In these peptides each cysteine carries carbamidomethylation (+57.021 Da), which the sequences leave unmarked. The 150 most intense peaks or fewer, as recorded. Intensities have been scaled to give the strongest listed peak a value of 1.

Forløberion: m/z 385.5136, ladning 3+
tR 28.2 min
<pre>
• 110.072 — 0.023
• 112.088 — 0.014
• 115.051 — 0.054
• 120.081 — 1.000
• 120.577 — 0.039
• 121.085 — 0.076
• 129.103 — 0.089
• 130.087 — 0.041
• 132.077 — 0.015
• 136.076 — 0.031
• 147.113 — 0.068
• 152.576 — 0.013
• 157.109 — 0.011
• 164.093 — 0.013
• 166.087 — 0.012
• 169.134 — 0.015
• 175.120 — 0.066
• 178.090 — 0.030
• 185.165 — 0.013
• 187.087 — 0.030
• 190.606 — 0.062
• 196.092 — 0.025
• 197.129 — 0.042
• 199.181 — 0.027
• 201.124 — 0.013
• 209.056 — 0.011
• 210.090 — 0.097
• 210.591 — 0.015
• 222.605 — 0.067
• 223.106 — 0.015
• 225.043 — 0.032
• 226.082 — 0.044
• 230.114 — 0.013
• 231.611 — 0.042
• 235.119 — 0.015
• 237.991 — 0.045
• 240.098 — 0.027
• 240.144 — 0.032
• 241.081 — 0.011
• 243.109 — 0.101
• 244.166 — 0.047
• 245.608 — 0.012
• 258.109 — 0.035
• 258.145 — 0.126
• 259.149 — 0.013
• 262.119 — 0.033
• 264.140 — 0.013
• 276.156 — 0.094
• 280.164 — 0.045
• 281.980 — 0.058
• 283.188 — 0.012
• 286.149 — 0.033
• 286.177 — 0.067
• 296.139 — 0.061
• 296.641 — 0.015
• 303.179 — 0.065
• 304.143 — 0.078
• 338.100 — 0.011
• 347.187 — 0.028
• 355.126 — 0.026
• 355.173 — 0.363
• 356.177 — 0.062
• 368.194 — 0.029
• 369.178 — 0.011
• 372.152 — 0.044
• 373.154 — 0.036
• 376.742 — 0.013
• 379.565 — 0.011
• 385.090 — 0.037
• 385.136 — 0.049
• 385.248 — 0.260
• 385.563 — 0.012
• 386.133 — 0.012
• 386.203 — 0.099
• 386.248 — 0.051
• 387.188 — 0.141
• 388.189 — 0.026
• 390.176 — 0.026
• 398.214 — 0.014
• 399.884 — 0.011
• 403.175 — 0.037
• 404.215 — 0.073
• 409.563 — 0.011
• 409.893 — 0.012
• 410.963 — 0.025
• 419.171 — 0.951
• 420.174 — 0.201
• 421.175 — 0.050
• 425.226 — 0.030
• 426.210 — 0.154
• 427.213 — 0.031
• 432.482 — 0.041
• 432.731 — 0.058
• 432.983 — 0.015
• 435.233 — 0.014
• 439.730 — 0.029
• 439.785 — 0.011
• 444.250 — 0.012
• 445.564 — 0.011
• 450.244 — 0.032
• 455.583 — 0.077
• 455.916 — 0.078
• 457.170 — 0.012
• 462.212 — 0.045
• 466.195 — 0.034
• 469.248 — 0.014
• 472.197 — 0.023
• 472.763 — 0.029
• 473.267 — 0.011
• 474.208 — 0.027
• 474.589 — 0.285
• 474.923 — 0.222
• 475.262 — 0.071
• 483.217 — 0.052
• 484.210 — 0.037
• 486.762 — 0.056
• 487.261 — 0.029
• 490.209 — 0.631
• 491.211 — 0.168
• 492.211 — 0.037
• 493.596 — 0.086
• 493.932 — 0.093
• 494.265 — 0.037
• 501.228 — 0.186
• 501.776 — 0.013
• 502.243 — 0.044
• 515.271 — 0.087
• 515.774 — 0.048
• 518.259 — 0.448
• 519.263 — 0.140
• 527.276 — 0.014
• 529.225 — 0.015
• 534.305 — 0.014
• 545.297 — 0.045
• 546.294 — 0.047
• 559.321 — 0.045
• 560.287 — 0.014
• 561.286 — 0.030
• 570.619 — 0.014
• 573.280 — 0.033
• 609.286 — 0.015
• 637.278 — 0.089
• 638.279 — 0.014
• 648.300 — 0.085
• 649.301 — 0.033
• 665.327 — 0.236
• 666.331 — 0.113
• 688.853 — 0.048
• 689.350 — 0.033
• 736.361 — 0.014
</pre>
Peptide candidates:
* RM(ox)DAFNQEK 99%
Chemical formula: C47H75N15O17S; Calculated monoisotopic mass: 1153.5186 Da; Bond coverage: 7 of 8; Protein match: Bridging integrator 3 (BIN3, Q9NQY0); Neutral mass: 1153.519 Da; Order not fixed by the main ion series: R1-M2
Assigned peaks: 112.088 R-NH3 immonium | 120.081 F immonium | 121.085 F immonium M+1 | 129.103 y1-H2O | 130.087 y1-NH3 | 147.113 y1 | 152.576 b2++ | 210.090 b3++ | 210.591 b3++ M+1 | 230.114 QE-CO internal | 240.098 QE-H2O internal | 240.144 b2-CH4SO | 243.109 NQ internal | 245.608 b4++ | 258.109 QE internal | 258.145 y2-H2O | 259.149 y2-H2O M+1 | 262.119 FN internal | 276.156 y2 | 304.143 b2 | 355.173 b3-CH4SO | 356.177 b3-CH4SO M+1 | 372.152 NQE internal | 386.203 y3-H2O | 387.188 y3-NH3 | 388.189 y3-NH3 M+1 | 390.176 FNQ internal | 404.215 y3 | 419.171 b3 | 420.174 b3 M+1 | 421.175 b3 M+2 | 426.210 b4-CH4SO | 427.213 b4-CH4SO M+1 | 462.212 a4 | 472.197 b4-H2O | 490.209 b4 | 491.211 b4 M+1 | 492.211 b4 M+2 | 501.228 y4-NH3 | 518.259 y4 | 519.263 y4 M+1 | 573.280 b5-CH4SO | 609.286 a5 | 637.278 b5 | 638.279 b5 M+1 | 648.300 y5-NH3 | 649.301 y5-NH3 M+1 | 665.327 y5 | 666.331 y5 M+1 | 736.361 y6

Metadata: Source species: Homo sapiens. Proteolysis was carried out with trypsin. Which fragmentation method? HCD.